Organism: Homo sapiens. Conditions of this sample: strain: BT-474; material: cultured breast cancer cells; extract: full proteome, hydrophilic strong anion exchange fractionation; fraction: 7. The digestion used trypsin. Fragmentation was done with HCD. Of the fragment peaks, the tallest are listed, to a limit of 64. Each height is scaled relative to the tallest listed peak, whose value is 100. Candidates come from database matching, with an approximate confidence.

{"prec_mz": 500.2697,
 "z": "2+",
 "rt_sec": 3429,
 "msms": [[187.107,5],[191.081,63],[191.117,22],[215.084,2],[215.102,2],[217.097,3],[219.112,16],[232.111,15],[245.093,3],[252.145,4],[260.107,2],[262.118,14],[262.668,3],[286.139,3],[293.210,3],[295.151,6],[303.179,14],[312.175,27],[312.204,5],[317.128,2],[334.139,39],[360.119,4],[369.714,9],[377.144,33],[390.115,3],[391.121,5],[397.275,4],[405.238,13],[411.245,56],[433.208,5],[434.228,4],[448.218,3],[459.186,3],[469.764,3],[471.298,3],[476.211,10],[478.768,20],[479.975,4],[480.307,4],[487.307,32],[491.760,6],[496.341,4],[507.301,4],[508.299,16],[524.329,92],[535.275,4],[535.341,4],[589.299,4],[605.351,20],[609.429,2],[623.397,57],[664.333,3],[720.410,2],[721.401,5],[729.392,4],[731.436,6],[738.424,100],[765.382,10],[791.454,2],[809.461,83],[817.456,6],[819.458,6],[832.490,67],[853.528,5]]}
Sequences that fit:
1. [Carbamyl]-FADVLVHR: 99%
Elemental formula: C45H70N14O12
Error: -4.9 ppm
Protein's organism: Homo sapiens
Order taken from the database: H7-R8
Explained peaks:
m/z 738.424: y6
m/z 524.329: y4
m/z 809.461: y7
m/z 191.081: b1
m/z 623.397: y5
m/z 411.245: y3
m/z 377.144: b3
m/z 312.175: y2
m/z 262.118: b2
m/z 405.238: y7++
m/z 476.211: b4
m/z 369.714: y6++
m/z 295.151: y2-NH3
m/z 491.760: parent-NH3++
m/z 187.107: DV-CO internal
m/z 721.401: y6-NH3
m/z 312.204: y5++
m/z 589.299: b5
m/z 507.301: y4-NH3
m/z 262.668: y4++
m/z 448.218: a4
m/z 286.139: ADV internal
m/z 791.454: y7-H2O
m/z 215.102: DV internal
m/z 720.410: y6-H2O